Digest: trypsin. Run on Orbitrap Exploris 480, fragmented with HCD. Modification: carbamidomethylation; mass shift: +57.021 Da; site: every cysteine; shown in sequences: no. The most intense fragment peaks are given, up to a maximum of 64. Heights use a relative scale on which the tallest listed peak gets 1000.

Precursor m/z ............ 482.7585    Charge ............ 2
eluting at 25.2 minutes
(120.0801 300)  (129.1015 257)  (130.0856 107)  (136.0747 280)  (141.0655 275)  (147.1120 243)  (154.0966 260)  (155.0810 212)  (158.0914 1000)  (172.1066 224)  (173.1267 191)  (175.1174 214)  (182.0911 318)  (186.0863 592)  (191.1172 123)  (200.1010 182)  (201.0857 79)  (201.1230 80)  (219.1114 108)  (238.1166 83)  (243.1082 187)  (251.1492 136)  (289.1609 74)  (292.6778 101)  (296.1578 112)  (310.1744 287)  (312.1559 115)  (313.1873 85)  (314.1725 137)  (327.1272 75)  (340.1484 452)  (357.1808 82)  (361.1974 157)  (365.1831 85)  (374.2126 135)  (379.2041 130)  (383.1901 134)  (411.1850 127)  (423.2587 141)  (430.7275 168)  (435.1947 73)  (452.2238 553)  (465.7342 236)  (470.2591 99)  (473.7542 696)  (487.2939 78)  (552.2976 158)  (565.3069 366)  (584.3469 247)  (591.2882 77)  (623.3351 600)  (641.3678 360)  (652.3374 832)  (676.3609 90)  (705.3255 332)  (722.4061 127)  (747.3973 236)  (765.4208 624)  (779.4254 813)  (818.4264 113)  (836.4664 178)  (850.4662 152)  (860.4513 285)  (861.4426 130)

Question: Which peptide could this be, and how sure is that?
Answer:
#1 NAGVAELYK | 99%

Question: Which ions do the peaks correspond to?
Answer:
129.1015  y1-H2O
130.0856  y1-NH3
136.0747  Imm-Y
147.1120  y1
158.0914  a2
186.0863  b2
243.1082  b3
310.1744  y2
423.2587  y3
473.7542  precursor-H2O++
552.2976  y4
623.3351  y5
722.4061  y6
779.4254  y7
850.4662  y8

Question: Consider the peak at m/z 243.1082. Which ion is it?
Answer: At m/z 243.1082: b3, corresponding to the first 3 residues (NAG), charge 1+.

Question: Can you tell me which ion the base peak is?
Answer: Identity of m/z 158.0914: a2 - the first 2 residues (NA), charge 1+, minus CO.

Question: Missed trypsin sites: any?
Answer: Missed cleavages: none.